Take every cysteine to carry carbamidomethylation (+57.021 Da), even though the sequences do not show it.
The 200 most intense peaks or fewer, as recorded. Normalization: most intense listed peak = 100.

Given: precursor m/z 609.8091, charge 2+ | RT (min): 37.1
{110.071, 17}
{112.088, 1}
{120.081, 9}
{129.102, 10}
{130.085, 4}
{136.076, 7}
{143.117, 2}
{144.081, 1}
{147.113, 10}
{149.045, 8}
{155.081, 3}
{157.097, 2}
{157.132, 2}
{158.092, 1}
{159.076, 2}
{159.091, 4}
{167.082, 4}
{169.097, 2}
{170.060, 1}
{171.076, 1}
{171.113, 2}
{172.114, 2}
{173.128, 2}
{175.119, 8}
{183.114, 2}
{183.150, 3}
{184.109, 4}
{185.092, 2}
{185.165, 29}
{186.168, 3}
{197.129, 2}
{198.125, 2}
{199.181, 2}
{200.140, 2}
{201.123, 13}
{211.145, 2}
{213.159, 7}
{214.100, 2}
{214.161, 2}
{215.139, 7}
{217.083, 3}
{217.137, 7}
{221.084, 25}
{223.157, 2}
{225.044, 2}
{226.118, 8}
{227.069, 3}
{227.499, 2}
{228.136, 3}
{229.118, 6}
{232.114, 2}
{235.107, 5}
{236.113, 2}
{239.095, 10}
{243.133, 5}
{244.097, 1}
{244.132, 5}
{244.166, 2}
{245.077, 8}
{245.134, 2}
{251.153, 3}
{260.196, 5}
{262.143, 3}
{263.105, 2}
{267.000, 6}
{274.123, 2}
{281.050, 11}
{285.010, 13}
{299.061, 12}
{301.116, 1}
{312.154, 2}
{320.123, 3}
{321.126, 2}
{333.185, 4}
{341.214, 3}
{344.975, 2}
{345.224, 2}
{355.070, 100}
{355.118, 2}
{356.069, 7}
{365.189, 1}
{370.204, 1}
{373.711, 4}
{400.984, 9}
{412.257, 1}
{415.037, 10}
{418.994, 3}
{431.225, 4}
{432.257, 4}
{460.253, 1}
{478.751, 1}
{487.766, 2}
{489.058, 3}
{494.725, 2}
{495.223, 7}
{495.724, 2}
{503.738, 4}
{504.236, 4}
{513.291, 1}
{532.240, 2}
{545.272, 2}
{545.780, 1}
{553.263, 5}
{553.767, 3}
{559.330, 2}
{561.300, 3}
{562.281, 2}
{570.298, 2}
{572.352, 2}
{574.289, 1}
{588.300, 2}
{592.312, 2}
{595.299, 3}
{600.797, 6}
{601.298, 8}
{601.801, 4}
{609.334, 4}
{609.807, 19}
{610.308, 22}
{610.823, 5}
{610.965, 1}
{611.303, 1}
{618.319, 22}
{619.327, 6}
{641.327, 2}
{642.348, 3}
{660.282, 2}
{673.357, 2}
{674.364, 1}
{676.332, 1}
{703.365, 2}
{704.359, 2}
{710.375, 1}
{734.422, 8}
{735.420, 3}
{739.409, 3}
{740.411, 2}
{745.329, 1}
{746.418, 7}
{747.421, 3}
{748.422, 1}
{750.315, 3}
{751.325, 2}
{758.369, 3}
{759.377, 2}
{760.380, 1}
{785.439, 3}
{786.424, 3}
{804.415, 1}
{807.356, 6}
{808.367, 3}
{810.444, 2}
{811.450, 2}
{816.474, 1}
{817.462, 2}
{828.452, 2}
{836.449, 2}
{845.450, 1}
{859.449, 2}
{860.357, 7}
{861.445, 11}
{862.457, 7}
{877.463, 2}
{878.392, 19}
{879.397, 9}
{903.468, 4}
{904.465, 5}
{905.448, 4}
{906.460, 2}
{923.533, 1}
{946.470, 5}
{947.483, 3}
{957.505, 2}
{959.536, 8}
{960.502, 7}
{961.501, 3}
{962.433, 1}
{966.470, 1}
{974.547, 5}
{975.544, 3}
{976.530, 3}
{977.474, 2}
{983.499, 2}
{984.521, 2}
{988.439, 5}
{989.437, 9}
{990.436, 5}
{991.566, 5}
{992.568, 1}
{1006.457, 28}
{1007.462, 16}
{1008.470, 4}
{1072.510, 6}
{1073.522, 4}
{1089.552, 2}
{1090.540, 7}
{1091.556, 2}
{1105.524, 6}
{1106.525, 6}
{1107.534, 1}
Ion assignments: 120.081 [imm F] | 129.102 [y1-H2O] | 130.085 [y1-NH3] | 147.113 [y1] | 185.165 [a2] | 186.168 [a2 M+1] | 213.159 [b2] | 214.161 [b2 M+1] | 341.214 [b3] | 412.257 [b4] | 494.725 [y8-H2O++] | 495.223 [y8-NH3++] | 495.724 [y8-NH3++ M+1] | 503.738 [y8++] | 504.236 [y8++ M+1] | 532.240 [y4] | 553.263 [y9++] | 553.767 [y9++ M+1] | 559.330 [b5] | 600.797 [precursor-H2O++] | 601.298 [precursor-NH3++] | 601.801 [precursor-NH3++ M+1] | 609.807 [precursor++] | 610.308 [precursor++ M+1] | 660.282 [y5] | 807.356 [y6] | 808.367 [y6 M+1] | 878.392 [y7] | 879.397 [y7 M+1] | 988.439 [y8-H2O] | 989.437 [y8-NH3] | 990.436 [y8-NH3 M+1] | 1006.457 [y8] | 1007.462 [y8 M+1] | 1008.470 [y8 M+2] | 1072.510 [b9] | 1073.522 [b9 M+1] | 1105.524 [y9] | 1106.525 [y9 M+1] | 1107.534 [y9 M+2]
Proposed peptides:
1. LVQAFQFTDK and a sodium ion in place of a proton (+21.982 Da), position not fixed by the fragments: 90%
Observed mass: 1217.604 Da

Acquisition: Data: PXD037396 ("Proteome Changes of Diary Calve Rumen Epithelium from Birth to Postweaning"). Source species: Bos taurus. Sample conditions: strain: Holstein; material: rumen epithelium. Digestion: trypsin. Instrument = Q Exactive HF; fragmentation = HCD.